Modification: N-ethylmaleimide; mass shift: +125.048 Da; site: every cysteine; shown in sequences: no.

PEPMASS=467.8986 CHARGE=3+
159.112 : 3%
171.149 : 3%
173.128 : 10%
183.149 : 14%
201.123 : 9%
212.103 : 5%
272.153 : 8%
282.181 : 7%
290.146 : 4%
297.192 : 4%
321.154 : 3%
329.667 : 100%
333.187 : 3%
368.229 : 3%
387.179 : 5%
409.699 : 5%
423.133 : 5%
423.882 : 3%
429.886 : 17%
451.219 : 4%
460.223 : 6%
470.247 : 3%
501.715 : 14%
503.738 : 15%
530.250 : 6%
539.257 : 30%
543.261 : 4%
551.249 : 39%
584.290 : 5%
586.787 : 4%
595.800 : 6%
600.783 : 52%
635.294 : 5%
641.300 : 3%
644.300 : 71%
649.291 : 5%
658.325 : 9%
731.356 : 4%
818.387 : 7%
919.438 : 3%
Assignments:
m/z 333.187: y3 +TGR
m/z 470.247: y4 +H
m/z 584.290: y5 +N
m/z 731.356: y6 +F
m/z 818.387: y7 +S
m/z 409.699: y7++
m/z 919.438: y8 +T
m/z 460.223: y8++
m/z 503.738: y9++ +S
m/z 539.257: y10++ +A
m/z 595.800: y11++ +I
m/z 429.886: y12+++ +P
m/z 212.103: b3 +GGP
m/z 451.219: y8-H2O++
m/z 530.250: y10-H2O++
m/z 282.181: internal PIA
Potential peptides: {"GGPIASTSFNHTGR": "99%"}
Modifications: none; Formula: C59H92N20O20; Precursor error: -4.1 ppm; Explained intensity: 25%; Precursor neutral mass: 1400.674 Da

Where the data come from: Species in the dataset: Yarrowia lipolytica and Rhodotorula toruloides. Experimental condition: strain: IFO0880; material: cells; method: label-free data-dependent acquisition, Orbitrap Fusion Lumos. Proteolytic enzyme: trypsin. Fragmentation = HCD.